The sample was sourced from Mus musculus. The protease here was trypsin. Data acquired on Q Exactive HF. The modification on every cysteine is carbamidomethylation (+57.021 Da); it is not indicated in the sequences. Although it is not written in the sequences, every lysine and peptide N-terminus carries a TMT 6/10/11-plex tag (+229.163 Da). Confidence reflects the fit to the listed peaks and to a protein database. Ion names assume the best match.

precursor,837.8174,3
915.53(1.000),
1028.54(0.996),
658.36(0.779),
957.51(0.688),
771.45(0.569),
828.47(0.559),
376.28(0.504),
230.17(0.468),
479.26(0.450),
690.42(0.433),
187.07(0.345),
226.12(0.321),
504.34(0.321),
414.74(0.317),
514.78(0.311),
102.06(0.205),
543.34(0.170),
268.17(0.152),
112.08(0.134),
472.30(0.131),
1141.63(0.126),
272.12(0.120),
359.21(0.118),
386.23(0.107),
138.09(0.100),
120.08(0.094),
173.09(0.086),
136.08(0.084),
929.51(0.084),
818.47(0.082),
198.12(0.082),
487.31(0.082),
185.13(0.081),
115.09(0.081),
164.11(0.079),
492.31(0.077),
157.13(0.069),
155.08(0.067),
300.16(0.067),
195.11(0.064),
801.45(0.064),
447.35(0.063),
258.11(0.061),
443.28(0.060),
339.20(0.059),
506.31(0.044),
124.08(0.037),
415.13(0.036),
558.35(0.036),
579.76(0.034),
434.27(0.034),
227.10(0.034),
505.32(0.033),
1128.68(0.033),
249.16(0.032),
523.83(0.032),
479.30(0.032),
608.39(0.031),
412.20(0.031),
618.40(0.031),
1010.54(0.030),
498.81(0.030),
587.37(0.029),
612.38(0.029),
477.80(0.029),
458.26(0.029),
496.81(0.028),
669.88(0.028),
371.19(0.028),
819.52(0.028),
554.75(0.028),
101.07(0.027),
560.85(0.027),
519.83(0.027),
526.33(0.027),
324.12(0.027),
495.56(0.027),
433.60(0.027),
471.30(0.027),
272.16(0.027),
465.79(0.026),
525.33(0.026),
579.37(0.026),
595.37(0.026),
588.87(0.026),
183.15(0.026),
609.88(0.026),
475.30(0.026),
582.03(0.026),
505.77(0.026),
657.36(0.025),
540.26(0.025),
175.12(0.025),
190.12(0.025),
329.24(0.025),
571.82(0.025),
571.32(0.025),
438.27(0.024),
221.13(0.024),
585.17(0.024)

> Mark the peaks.
376.28 (y_1 +K), 504.34 (y_2 +Q), 690.42 (y_3 +W), 818.47 (y_4 +Q), 915.53 (y_5 +P), 458.26 (y_5^2), 359.21 (b_1 +E), 472.30 (b_2 +I), 543.34 (b_3 +A), 658.36 (b_4 +D), 771.45 (b_5 +L), 828.47 (b_6 +G), 957.51 (b_7 +E), 1028.54 (b_8 +A), 1141.63 (b_9 +L), 487.31 (y_2-NH3), 801.45 (y_4-NH3), 525.33 (b_3-H2O), 1010.54 (b_8-H2O), 929.51 (a_7), 155.08 (internal AT-H2O), 157.13 (internal IA-CO), 173.09 (internal AT), 185.13 (internal IA), 187.07 (internal AD), 198.12 (internal PQ-CO), 226.12 (internal PQ), 258.11 (internal GEA), 272.16 (internal TAV), 300.16 (internal IAD), 339.20 (internal IPQ), 371.19 (internal LGEA), 412.20 (internal PQW), 438.27 (internal VIPQ), 540.26 (internal PQWQ), 101.07 (Imm-Q), 102.06 (Imm-E), 230.17 (tag ion)

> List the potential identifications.
EIADLGEALATAVIPQWQK
Estimated probability: 99%

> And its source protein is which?
Alanine--tRNA ligase, cytoplasmic (Aars1, Q8BGQ7), residues 794 to 812.

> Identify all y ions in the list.
y1, y2, y3, y4 and y5.

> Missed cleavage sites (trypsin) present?
No.